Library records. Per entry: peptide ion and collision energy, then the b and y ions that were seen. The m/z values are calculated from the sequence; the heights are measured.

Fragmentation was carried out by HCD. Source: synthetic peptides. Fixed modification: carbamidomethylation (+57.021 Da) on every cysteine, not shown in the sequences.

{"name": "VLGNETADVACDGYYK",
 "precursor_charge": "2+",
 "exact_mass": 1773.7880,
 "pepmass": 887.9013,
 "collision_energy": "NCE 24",
 "mz": [147.113, 213.160, 270.181, 310.176, 384.224, 473.239, 513.267, 530.261, 614.314, 645.288, 685.352, 781.825, 800.378, 805.319, 838.367, 876.356, 899.447, 970.484, 975.424, 1090.451, 1161.488, 1262.536, 1391.578, 1505.621, 1562.643],
 "intensity": [7, 28, 11, 16, 15, 6, 23, 23, 7, 12, 6, 20, 16, 39, 30, 100, 10, 4, 32, 69, 85, 87, 32, 9, 60],
 "ann": ["y1", "b2", "b3", "y2", "b4", "y3", "b5", "y4", "b6", "y5", "b7", "y14^2+", "b8", "y6", "y15^2+", "y7", "b9", "b10", "y8", "y9", "y10", "y11", "y12", "y13", "y14"]}

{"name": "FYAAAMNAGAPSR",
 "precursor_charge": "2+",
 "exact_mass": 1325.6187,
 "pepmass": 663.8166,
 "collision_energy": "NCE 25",
 "mz": [175.119, 262.151, 311.139, 359.204, 382.176, 402.195, 430.241, 437.714, 453.213, 473.232, 487.262, 508.751, 524.250, 558.299, 590.282, 655.291, 672.342, 769.334, 803.383, 840.371, 874.420, 897.392, 945.457, 968.429, 1016.494, 1179.557],
 "intensity": [6, 2, 68, 46, 61, 1, 12, 3, 20, 2, 46, 10, 19, 26, 6, 11, 62, 2, 74, 7, 73, 2, 62, 12, 100, 3],
 "ann": ["y1", "y2", "b2", "y3", "b3", "y8^2+", "y4", "y9^2+", "b4", "y10^2+", "y5", "y11^2+", "b5", "y6", "y12^2+", "b6", "y7", "b7", "y8", "b8", "y9", "b9", "y10", "b10", "y11", "y12"]}

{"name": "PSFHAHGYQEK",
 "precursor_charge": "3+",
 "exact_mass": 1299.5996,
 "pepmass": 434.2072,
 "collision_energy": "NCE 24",
 "mz": [147.113, 185.092, 339.161, 381.182, 416.701, 485.230, 558.765, 577.754, 602.281, 624.299],
 "intensity": [25, 11, 13, 15, 13, 17, 30, 11, 100, 14],
 "ann": ["y1", "b2", "b6^2+", "y6^2+", "y7^2+", "y8^2+", "y9^2+", "b10^2+", "y10^2+", "y5"]}

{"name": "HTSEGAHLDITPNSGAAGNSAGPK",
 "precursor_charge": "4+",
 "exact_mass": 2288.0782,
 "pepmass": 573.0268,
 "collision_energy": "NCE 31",
 "mz": [147.113, 239.114, 244.166, 301.187, 326.146, 351.182, 360.657, 372.224, 386.701, 388.188, 415.212, 417.199, 455.188, 458.553, 459.256, 474.712, 487.564, 506.571, 530.250, 531.254, 564.276, 581.778, 583.247, 612.306, 630.321, 684.331, 687.326, 701.358, 730.842, 759.353, 772.395, 794.871, 829.416, 833.390, 916.448, 948.417, 1030.491, 1061.501, 1162.549],
 "intensity": [3, 5, 8, 14, 1, 11, 7, 6, 4, 2, 2, 6, 1, 3, 7, 24, 11, 3, 5, 26, 18, 100, 4, 2, 100, 4, 21, 87, 6, 18, 23, 5, 18, 3, 8, 4, 2, 6, 10],
 "ann": ["y1", "b2", "y2", "y3", "b3", "y8^2+", "b7^2+", "y4", "y9^2+", "b11^3+", "y10^2+", "b8^2+", "b4", "b13^3+", "y5", "b9^2+", "b14^3+", "b15^3+", "b16^3+", "b10^2+", "y13^2+", "b11^2+", "b6", "y20^3+", "y7", "y22^3+", "b13^2+", "y8", "b14^2+", "b15^2+", "y9", "b16^2+", "y10", "b8", "y11", "b9", "y12", "b10", "b11"]}

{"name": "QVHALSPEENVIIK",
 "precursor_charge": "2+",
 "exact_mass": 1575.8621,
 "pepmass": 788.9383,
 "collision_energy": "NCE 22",
 "mz": [147.113, 228.134, 260.197, 365.193, 373.281, 436.230, 549.314, 553.267, 586.392, 602.801, 636.346, 659.344, 675.375, 715.435, 715.886, 724.909, 941.530, 1028.562, 1141.646, 1204.596, 1212.683, 1317.680, 1349.742, 1430.764],
 "intensity": [7, 5, 10, 17, 7, 19, 31, 8, 3, 12, 21, 12, 100, 3, 4, 6, 42, 52, 30, 5, 22, 6, 5, 4],
 "ann": ["y1", "b2", "y2", "b3", "y3", "b4", "b5", "b10^2+", "y5", "b11^2+", "b6", "b12^2+", "y12^2+", "y6", "b13^2+", "y13^2+", "y8", "y9", "y10", "b11", "y11", "b12", "y12", "b13"]}

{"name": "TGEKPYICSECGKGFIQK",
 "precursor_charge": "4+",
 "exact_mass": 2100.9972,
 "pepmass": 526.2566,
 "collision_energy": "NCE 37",
 "mz": [147.113, 159.076, 275.171, 388.255, 416.214, 469.250, 577.287, 592.345, 657.302, 676.330, 713.844, 777.462, 789.414, 843.903, 937.492, 1066.535],
 "intensity": [100, 45, 29, 15, 15, 12, 27, 32, 51, 69, 13, 38, 11, 30, 28, 13],
 "ann": ["y1", "b2", "y2", "y3", "b4", "y8^2+", "y10^2+", "y5", "y11^2+", "b6", "y12^2+", "y7", "b7", "y14^2+", "y8", "y9"]}